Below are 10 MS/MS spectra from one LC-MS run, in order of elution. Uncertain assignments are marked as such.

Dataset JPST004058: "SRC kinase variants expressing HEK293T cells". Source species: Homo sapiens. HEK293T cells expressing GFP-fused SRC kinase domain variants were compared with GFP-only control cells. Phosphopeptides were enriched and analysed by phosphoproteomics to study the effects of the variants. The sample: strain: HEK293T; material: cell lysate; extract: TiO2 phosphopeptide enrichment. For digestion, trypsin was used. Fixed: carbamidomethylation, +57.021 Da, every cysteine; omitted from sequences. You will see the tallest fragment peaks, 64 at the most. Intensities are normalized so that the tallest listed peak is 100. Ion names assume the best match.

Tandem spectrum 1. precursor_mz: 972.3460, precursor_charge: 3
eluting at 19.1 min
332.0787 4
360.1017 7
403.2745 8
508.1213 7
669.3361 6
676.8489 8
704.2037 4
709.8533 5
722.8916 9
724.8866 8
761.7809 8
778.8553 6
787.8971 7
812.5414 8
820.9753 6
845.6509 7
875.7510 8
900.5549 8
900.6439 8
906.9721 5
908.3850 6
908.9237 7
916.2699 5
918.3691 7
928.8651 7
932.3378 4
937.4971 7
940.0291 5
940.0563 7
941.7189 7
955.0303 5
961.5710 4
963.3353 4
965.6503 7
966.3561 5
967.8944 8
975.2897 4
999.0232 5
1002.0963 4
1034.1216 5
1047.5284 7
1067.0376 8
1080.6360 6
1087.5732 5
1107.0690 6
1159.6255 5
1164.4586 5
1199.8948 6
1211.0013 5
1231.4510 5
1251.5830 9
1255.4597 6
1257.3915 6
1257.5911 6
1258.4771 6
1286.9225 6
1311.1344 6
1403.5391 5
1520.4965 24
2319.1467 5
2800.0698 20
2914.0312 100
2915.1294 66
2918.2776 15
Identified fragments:
966.3561 → prec-H2O^3+
1199.8948 → b20^2+
1257.3915 → b21^2+
1286.9225 → y20^2+
1520.4965 → y12
Peptide: EAAAES[+79.9663]DRELNEDDS[+79.9663]TDCDDDVQR
Conf.: 0.40
Other contenders: EAAAES[+79.9663]DRELNEDDST[+79.9663]DCDDDVQR (prob. 0.20)

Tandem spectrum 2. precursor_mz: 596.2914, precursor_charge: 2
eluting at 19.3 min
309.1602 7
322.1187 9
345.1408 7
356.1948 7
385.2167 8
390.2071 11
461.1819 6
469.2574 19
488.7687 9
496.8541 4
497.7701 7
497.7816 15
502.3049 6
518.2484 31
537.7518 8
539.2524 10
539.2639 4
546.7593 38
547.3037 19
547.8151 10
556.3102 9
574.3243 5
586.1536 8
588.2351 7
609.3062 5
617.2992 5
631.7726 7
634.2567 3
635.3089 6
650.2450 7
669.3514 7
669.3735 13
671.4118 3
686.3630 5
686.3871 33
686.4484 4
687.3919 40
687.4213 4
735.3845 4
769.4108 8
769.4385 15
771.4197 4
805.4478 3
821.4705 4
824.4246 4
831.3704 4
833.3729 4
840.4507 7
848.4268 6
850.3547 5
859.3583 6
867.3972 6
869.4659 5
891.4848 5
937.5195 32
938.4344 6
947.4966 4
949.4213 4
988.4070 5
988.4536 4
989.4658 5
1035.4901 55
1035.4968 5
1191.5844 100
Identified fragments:
356.1948 → internal AQVG
385.2167 → y8-H3PO4^2+
469.2574 → y10-H3PO4^2+
497.7701 → y11-H3PO4^2+
502.3049 → y5
518.2484 → y10^2+
537.7518 → y11-H2O^2+
546.7593 → y11^2+
547.3037 → prec-H3PO4^2+
669.3514 → y7-NH3
686.3871 → y7
840.4507 → y9-H3PO4
867.3972 → y8
937.5195 → y10-H3PO4
938.4344 → y9
947.4966 → b11-H3PO4
988.4536 → b10
989.4658 → b10 M+1
1035.4901 → y10
1191.5844 → prec
Peptide: VGPAT[+79.9663]PSAQVGK
Conf.: 0.99
Other contenders: none close
Taxon: Homo sapiens

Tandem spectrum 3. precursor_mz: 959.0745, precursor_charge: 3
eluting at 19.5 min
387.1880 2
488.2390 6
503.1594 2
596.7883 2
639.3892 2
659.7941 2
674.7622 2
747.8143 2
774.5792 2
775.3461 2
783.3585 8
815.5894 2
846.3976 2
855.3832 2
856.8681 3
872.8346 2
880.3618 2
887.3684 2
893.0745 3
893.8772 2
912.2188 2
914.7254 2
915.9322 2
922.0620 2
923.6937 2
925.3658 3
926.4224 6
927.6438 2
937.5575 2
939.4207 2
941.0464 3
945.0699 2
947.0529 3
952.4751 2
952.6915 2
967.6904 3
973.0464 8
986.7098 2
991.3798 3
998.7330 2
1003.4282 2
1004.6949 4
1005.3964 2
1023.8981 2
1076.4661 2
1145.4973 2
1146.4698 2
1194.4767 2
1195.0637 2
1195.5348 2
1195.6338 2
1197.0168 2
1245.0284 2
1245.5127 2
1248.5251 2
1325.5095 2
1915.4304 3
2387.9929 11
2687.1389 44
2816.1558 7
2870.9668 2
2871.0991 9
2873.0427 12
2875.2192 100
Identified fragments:
387.1880 → b4
488.2390 → b5
596.7883 → y11^2+
926.4224 → prec-H3PO4^3+
1145.4973 → y22-H3PO4^2+
1194.4767 → y22^2+
1195.6338 → y12-H3PO4
1245.0284 → y23^2+
1248.5251 → b24-NH3^2+
1325.5095 → b13
2387.9929 → y22
2687.1389 → y25
2875.2192 → prec
Peptide: TSPTTPEASATNS[+79.9663]PCTSKPAT[+79.9663]PAPSEK
Conf.: 0.20
Other contenders: TSPTTPEASATNS[+79.9663]PCTSKPATPAPS[+79.9663]EK (prob. 0.10); TSPTTPEAS[+79.9663]ATNSPCTSKPAT[+79.9663]PAPSEK (prob. 0.05); TSPTTPEASATNS[+79.9663]PCTS[+79.9663]KPATPAPSEK (prob. 0.05)

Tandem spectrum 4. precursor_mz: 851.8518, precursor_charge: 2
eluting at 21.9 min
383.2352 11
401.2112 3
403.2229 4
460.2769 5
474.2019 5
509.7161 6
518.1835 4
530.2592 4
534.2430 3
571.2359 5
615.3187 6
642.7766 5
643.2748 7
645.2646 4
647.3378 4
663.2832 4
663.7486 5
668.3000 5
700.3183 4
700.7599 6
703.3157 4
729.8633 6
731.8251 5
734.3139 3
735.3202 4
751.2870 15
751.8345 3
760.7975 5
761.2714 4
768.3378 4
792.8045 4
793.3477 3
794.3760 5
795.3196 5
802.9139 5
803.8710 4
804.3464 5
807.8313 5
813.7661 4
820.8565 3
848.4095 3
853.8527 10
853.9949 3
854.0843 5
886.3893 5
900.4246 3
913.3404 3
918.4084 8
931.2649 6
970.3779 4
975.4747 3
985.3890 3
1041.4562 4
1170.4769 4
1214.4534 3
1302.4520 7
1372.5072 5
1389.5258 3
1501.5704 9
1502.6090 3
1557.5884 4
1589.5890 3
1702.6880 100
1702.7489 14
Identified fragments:
474.2019 → b4
534.2430 → y4
645.2646 → y5-H2O
663.2832 → y5
734.3139 → y6
751.2870 → y12-NH3^2+
795.3196 → y13^2+
975.4747 → y8
1372.5072 → y11-NH3
1389.5258 → y11
1589.5890 → y13
1702.6880 → prec
Peptide: IAECSS[+79.9663]QLAEEEEK
Conf.: 0.50
Other contenders: IAECS[+79.9663]SQLAEEEEK (prob. 0.35)
Taxon: Homo sapiens

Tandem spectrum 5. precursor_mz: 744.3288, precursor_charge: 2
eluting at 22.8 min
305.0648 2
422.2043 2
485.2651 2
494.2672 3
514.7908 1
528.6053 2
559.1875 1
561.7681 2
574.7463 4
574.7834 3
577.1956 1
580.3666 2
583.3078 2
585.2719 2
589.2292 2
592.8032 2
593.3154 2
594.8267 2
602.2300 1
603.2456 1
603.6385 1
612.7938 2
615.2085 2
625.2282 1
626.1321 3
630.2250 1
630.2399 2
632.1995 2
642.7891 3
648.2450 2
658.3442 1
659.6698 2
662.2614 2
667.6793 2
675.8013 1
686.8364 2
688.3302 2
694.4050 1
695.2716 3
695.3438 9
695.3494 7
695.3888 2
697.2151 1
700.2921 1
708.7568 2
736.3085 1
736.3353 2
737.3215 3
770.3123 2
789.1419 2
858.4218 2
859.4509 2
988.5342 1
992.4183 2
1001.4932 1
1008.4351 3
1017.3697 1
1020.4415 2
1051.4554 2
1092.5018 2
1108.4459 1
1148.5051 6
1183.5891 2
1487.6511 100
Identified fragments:
305.0648 → b2
583.3078 → y5-H2O
602.2300 → a5
630.2250 → b5
658.3442 → y6
675.8013 → y12^2+
695.3438 → prec-H3PO4^2+
858.4218 → y8
1183.5891 → y11
1487.6511 → prec
Peptide: HS[+79.9663]PEVEAGEPSLR
Conf.: 0.90
Other contenders: none close
Taxon: Homo sapiens

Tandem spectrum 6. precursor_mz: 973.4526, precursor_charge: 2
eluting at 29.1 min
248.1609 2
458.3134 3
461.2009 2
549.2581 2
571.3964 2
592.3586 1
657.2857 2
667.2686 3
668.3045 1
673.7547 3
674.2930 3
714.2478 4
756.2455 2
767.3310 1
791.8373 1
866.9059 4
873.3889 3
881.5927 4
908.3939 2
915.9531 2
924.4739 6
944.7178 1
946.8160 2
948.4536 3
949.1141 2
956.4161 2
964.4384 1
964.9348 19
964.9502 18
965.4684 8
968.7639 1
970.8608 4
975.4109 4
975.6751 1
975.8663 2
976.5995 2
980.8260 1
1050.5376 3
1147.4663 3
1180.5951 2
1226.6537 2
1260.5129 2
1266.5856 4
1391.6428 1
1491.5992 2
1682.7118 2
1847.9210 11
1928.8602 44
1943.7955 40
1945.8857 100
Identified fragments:
248.1609 → y2
767.3310 → b7
924.4739 → prec-H3PO4^2+
964.4384 → prec-H2O^2+
964.9348 → prec-NH3^2+
1050.5376 → y9
1266.5856 → y11
1945.8857 → prec
Peptide: QEGHLDSES[+79.9663]PTNIPLTK
Conf.: 0.75
Other contenders: QEGHLDSESPT[+79.9663]NIPLTK (prob. 0.10)
Taxon: Homo sapiens

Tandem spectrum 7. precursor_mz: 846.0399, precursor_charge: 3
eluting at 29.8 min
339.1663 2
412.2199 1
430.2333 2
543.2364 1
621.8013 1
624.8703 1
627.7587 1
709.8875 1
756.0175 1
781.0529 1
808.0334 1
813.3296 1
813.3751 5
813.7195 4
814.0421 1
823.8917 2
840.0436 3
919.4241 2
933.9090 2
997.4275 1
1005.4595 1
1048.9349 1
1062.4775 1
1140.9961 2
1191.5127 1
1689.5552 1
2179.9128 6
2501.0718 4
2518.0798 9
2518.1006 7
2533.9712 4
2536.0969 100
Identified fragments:
339.1663 → b4-H2O
412.2199 → y4-H2O
430.2333 → y4
543.2364 → b6
813.3751 → prec-H3PO4^3+
840.0436 → prec-H2O^3+
919.4241 → y8
997.4275 → y18^2+
1140.9961 → y21^2+
1191.5127 → y22^2+
2179.9128 → y20
2536.0969 → prec
Peptide: GPTTGEGALDLSDVHS[+79.9663]PPKS[+79.9663]PEGK
Conf.: 0.60
Other contenders: GPTTGEGALDLS[+79.9663]DVHSPPKS[+79.9663]PEGK (prob. 0.30)
Taxon: Homo sapiens

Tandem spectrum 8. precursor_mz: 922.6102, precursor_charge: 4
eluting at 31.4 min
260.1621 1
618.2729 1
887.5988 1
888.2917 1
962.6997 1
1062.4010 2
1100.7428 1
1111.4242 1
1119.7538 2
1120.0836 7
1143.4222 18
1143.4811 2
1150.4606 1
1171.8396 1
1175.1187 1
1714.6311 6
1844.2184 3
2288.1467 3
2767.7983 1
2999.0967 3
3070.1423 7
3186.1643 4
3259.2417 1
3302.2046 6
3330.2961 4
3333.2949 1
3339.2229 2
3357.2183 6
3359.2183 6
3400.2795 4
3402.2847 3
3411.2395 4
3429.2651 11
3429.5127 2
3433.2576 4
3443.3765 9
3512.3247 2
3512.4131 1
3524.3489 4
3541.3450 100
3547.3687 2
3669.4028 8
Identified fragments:
260.1621 → y2
618.2729 → y6
1062.4010 → b27^3+
1100.7428 → b28^3+
1119.7538 → b29^3+
1143.4222 → b30^3+
1714.6311 → b30^2+
1844.2184 → prec^2+
2999.0967 → b25
3070.1423 → b26
3259.2417 → b29-H3PO4
3330.2961 → b30-H3PO4
3333.2949 → y30-NH3
3339.2229 → b29-H2O
3357.2183 → b29
3411.2395 → b30-NH3
3443.3765 → b31-H3PO4
3524.3489 → b31-NH3
3541.3450 → b31
Peptide: T[+79.9663]RDDGDEEGLLTHSEEELEHS[+79.9663]QDTDADDGALQ
Conf.: 0.10
Other contenders: TRDDGDEEGLLTHS[+79.9663]EEELEHS[+79.9663]QDTDADDGALQ (prob. 0.10); T[+79.9663]RDDGDEEGLLTHS[+79.9663]EEELEHSQDTDADDGALQ (prob. 0.10); T[+79.9663]RDDGDEEGLLTHSEEELEHSQDT[+79.9663]DADDGALQ (prob. 0.05)

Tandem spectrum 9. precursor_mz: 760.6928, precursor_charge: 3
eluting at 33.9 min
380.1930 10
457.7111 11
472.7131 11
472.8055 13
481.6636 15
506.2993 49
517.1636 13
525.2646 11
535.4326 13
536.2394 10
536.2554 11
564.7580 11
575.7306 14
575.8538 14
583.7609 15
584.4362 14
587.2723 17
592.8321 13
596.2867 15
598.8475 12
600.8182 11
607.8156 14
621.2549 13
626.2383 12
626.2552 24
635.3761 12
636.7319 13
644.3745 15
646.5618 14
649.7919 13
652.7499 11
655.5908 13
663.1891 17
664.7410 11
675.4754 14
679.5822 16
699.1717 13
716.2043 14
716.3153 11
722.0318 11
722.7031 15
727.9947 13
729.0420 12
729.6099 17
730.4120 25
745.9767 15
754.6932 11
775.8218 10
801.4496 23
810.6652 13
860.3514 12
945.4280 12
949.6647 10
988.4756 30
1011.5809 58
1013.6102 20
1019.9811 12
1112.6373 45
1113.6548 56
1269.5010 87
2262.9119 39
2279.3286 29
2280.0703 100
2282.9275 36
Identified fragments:
506.2993 → y9^2+
525.2646 → internal PLAQD
575.7306 → b11-H2O^2+
626.2552 → b12-H2O^2+
730.4120 → y6
754.6932 → prec-H2O^3+
801.4496 → y7
945.4280 → b18-NH3^2+
1011.5809 → y9
1112.6373 → y10
1269.5010 → b12
2280.0703 → prec
Peptide: KDPES[+79.9663]SGSATQTPLAQDINIK
Conf.: 0.20
Other contenders: KDPESSGS[+79.9663]ATQTPLAQDINIK (prob. 0.20); KDPESS[+79.9663]GSATQTPLAQDINIK (prob. 0.15); KDPESSGSAT[+79.9663]QTPLAQDINIK (prob. 0.05)

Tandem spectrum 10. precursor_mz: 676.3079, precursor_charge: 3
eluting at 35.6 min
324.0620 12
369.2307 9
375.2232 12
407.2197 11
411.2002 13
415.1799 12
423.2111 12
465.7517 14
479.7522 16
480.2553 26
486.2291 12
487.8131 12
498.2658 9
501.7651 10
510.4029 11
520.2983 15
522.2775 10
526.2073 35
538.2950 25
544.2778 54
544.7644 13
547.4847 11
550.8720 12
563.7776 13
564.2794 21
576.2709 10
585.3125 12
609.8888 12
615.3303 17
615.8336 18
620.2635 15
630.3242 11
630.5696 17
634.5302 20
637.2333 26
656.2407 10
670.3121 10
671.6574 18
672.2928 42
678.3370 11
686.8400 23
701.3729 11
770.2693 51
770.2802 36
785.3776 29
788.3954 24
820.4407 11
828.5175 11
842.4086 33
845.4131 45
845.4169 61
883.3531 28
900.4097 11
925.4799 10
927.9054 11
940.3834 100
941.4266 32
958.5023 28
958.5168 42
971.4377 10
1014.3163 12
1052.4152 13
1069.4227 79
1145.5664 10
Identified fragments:
415.1799 → internal EGLD
423.2111 → b8^2+
479.7522 → b9^2+
486.2291 → y9-H3PO4^2+
526.2073 → y4
538.2950 → b5
544.2778 → b10^2+
563.7776 → b11-H2O^2+
620.2635 → y11^2+
637.2333 → y5-H2O
670.3121 → prec-H2O^3+
672.2928 → y6-H3PO4
686.8400 → b13^2+
701.3729 → b6
770.2693 → y6
785.3776 → y7-H3PO4
788.3954 → b7
842.4086 → y8-H3PO4
845.4169 → b8
883.3531 → y7
940.3834 → y8
958.5023 → b9
971.4377 → y9-H3PO4
1069.4227 → y9
Peptide: ISHSLYSGIEGLDES[+79.9663]PSR
Conf.: 0.75
Other contenders: ISHSLYSGIEGLDESPS[+79.9663]R (prob. 0.25)
Taxon: Homo sapiens